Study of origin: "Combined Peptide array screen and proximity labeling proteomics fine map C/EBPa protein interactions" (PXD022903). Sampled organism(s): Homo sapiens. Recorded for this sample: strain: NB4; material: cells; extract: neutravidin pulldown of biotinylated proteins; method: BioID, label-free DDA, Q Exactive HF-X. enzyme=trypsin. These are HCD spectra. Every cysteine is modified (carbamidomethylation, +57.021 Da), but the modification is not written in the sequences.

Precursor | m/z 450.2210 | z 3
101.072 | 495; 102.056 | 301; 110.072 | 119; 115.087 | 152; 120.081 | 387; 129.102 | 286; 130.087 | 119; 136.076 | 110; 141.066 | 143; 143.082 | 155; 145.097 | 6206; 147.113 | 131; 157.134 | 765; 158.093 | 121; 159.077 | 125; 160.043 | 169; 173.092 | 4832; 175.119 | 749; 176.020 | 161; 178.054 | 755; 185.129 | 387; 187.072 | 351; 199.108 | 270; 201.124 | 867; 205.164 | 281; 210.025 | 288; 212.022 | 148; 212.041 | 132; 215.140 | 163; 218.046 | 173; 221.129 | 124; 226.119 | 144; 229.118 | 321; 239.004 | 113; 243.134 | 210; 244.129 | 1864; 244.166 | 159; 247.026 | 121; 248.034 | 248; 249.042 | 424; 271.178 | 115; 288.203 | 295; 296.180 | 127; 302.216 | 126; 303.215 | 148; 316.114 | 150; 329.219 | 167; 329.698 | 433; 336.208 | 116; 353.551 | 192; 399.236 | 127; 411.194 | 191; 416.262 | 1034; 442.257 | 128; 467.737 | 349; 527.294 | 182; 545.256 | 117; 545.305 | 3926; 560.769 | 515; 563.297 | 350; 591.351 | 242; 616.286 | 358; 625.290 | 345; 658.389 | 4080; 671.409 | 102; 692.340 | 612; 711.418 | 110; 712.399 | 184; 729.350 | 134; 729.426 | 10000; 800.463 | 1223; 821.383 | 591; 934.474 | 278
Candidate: VEGELEEMERK, 0.90
Modifications: none
Bonds covered: 8 of 10
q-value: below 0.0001
Taxon: Homo sapiens
Annotated peaks:
| m/z | ion |
|---|---|
| 102.06 | Imm-E |
| 129.10 | y1-18 |
| 130.09 | y1-17 |
| 147.11 | y1 |
| 201.12 | a2 |
| 229.12 | b2 |
| 303.22 | y2 |
| 411.19 | y6^2 |
| 467.74 | y7^2 |
| 560.77 | y9^2 |
| 563.30 | y4 |
| 616.29 | y10-18^2 |
| 625.29 | y10^2 |
| 692.34 | y5 |
| 821.38 | y6 |
| 934.47 | y7 |